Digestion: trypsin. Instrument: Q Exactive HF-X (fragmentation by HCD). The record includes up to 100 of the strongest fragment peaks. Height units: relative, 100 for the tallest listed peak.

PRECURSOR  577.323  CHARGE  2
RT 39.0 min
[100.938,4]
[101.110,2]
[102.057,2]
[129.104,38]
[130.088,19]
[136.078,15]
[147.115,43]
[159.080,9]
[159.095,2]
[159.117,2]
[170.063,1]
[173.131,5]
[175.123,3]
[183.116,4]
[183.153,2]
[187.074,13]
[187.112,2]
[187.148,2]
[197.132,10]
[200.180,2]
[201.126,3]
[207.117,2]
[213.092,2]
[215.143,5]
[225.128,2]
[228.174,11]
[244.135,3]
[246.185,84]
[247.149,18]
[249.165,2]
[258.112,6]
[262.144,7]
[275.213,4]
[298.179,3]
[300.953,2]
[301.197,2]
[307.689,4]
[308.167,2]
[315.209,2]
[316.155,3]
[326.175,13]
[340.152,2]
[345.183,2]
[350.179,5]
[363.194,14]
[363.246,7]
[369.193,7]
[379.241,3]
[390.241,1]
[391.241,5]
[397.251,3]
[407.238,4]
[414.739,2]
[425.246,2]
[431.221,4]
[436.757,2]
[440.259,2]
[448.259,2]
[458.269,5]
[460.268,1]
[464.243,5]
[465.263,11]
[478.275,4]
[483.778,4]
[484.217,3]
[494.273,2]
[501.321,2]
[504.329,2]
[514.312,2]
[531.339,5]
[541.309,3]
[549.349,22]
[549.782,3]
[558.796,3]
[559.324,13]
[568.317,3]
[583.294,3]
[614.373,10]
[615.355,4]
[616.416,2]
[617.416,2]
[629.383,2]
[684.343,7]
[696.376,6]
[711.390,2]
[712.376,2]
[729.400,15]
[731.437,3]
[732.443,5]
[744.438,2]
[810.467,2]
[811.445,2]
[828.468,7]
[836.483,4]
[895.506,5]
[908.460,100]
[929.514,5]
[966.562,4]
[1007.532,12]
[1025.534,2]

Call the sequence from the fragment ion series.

The neutral mass calculated from the precursor m/z 577.323 and charge 2+ is 1152.631 Da.

From the C-terminus, the y series, with water plus one proton (19.018) as its origin:
y1 147.115: +128.097 = K
y2 246.185: +99.070 = V
y4 458.269: +212.084 = a mass that would fit D + P
y5 614.373: +156.104 = R
y6 729.400: +115.027 = D
y7 828.468: +99.068 = V
y8 929.514: +101.046 = T
Beyond the last y ion, up to the whole peptide (MH+): 224.12 = a gap (residues unknown)

b ladder (N-terminus first), start = proton (1.007):
b? 225.128: +224.121 = a gap (residues unknown)
b? 326.175: +101.047 = T
b? 425.246: +99.071 = V
b? 696.376: +271.130 = a mass that would fit D + R
b? 908.460: +212.084 = a mass that would fit D + P
b? 1007.532: +99.072 = V
How far from the last b ion to MH+ minus water? 128.10 = K

Reading, N- to C-terminus: <gap 224.121>TVDR<gap 212.084>VK (unresolved stretches are given as masses).

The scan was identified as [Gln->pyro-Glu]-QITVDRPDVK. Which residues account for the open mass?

224.121: [Gln->pyro-Glu]-QI, 224.116 by calculation
212.084: PD, 212.080 by calculation
Total: 1152.614 Da calculated, 1152.631 Da from the precursor.

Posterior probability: 99%
Fragment ions: 101.110 [K immonium], 129.104 [y1-H2O], 130.088 [y1-NH3], 147.115 [y1], 173.131 [int(TV-CO)], 183.116 [int(TV-H2O)], 187.148 [int(IT-CO)], 197.132 [a2], 201.126 [int(TV)], 207.117 [b2-H2O], 213.092 [int(PD)], 215.143 [int(IT)], 225.128 [b2], 228.174 [y2-H2O], 246.185 [y2], 298.179 [a3], 307.689 [y5^2], 308.167 [b3-H2O], 316.155 [int(TVD)], 326.175 [b3], 369.193 [int(DRP)], 397.251 [a4], 407.238 [b4-H2O], 414.739 [y7^2], 425.246 [b4], 440.259 [y4-H2O], 458.269 [y4], 465.263 [y8^2], 568.317 [p-H2O^2], 614.373 [y5], 696.376 [b6], 711.390 [y6-H2O], 712.376 [y6-NH3], 729.400 [y6], 810.467 [y7-H2O], 811.445 [y7-NH3], 828.468 [y7], 908.460 [b8], 929.514 [y8], 1007.532 [b9]
Looks chimeric with: DAAYDIIDKK (2+, m/z 576.31): 187.074 [b2], 258.112 [b3], 275.213 [y2], 390.241 [y3], 616.416 [y5], 731.437 [y6]